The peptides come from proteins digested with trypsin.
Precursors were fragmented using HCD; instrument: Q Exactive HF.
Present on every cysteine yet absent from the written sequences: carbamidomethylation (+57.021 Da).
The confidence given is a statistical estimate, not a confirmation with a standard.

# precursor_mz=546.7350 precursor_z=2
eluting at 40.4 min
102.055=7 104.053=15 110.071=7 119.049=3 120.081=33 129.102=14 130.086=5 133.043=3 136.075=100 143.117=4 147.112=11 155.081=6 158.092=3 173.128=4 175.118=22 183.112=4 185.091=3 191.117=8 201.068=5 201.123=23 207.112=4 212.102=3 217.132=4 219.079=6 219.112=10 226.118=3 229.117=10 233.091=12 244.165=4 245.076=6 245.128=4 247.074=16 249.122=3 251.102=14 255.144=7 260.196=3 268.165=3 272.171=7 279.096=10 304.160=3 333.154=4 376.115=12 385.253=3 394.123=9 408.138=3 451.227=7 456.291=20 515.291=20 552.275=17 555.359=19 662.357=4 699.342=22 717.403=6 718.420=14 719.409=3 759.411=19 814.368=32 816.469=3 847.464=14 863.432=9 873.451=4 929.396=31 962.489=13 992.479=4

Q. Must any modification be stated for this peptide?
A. Modifications to report: none.

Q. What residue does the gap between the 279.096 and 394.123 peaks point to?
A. The gap equals 115.027 and corresponds to aspartate (D), which has a residue mass of 115.027.

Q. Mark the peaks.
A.
  175.12 y1
  304.16 y2
  451.23 y3
  552.28 y4
  699.34 y5
  814.37 y6
  929.40 y7
  279.10 b2
  394.12 b3
  158.09 y1-NH3
  376.12 b3-H2O
  251.10 a2
  249.12 internal FT
  102.06 E immonium
  120.08 F immonium
  136.08 Y immonium

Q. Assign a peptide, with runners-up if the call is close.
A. YDDFTFER (confident, 99%)

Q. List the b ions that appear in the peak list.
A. b2 and b3.

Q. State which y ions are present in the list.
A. y1, y2, y3, y4, y5, y6 and y7.

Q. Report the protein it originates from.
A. Cilia- and flagella-associated protein 52 (LOC116302368, A0A6P8IKM7, Actinia tenebrosa), residues 326 to 333.